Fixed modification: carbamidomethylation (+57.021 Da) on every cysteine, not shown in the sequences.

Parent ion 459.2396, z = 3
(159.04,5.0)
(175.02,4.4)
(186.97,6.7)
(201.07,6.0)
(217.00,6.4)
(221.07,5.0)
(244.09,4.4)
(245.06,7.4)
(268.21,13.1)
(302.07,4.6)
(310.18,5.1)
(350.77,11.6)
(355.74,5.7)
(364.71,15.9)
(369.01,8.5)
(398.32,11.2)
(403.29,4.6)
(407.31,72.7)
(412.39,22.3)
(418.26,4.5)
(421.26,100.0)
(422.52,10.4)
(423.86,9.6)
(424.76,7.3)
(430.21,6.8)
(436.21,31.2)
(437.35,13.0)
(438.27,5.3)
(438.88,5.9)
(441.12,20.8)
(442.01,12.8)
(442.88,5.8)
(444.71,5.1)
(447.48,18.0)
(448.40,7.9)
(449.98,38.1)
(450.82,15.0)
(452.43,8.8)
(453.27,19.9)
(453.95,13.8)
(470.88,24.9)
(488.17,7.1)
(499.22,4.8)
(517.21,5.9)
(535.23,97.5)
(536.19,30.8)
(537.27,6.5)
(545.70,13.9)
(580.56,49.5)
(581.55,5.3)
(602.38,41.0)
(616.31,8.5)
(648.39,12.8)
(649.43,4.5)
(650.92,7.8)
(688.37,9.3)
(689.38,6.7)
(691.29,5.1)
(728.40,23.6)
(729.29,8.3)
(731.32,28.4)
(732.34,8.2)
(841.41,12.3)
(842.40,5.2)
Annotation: 436.21 = y4 | 535.23 = y5 +V | 268.21 = y5^2+ | 648.39 = y6 +I | 580.56 = y10^2+ | 217.00 = b2 +DT | 728.40 = b6 | 364.71 = b6^2+ | 841.41 = b7 +I | 421.26 = b7^2+ | 470.88 = b8^2+ +V | 499.22 = b9^2+ +G | 418.26 = y4-H2O | 412.39 = b7-H2O^2+ | 453.27 = precursor-H2O^3+ | 536.19 = y5 iso1 | 649.43 = y6 iso1 | 729.29 = b6 iso1 | 842.40 = b7 iso1
Best candidate: DTFHNLIVGTMK, near certain, 99%
PTMs: none
Mass error: +0.3 ppm
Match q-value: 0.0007
Stretches of unproven order: D1-T2, F3-L6, T10-K12

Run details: The protease here was trypsin. The technique used to fragment the peptides was CID. Fragments were measured at unit resolution, so match them within 0.5 m/z.